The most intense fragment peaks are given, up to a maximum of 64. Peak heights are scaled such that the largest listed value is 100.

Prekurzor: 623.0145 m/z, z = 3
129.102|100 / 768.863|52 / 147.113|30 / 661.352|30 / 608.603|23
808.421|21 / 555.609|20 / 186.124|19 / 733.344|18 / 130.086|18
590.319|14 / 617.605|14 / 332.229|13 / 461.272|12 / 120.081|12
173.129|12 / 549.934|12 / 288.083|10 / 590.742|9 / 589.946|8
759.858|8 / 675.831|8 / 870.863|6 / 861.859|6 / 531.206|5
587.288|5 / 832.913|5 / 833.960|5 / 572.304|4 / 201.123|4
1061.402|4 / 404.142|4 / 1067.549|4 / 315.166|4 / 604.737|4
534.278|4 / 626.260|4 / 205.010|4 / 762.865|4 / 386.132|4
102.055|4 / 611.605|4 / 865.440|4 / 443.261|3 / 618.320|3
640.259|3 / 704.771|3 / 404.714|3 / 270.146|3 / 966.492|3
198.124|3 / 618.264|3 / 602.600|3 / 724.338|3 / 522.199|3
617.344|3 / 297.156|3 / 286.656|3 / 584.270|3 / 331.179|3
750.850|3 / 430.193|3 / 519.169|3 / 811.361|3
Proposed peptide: TVTKTVIGPDGHK(cam)EVTK
Confidence: 15%
Not ruled out: TVTK(cam)TVIGPDGHKEVTK 15%
Observed mass: 1866.022 Da
Ions assigned (first sequence):
* 102.055 = imm E
* 129.102 = y1-18
* 130.086 = y1-17
* 147.113 = y1
* 173.129 = a2
* 201.123 = b2
* 534.278 = y9^2
* 617.344 = precursor-17^3
* 833.960 = y15^2
* 1067.549 = y9

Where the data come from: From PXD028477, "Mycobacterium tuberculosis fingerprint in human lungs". The study's record names Homo sapiens and Mycobacterium tuberculosis H37Rv. Proof-of-concept study testing whether pulmonary tuberculosis can be diagnosed from exhaled breath condensate (EBC) by detecting Mycobacterium tuberculosis lipids, lipoarabinomannan and proteins. Label-free proteomics compared individual EBCs from smear-positive adult TB patients and culture- or smear-positive children with healthy adults, healthy children and adults with bacterial pneumonia, and followed some children during anti-TB treatment. Experimental condition: material: exhaled breath condensate; extract: total protein, trypsin digest. The enzyme used for digestion was trypsin. MS/MS acquired on Q Exactive HF-X.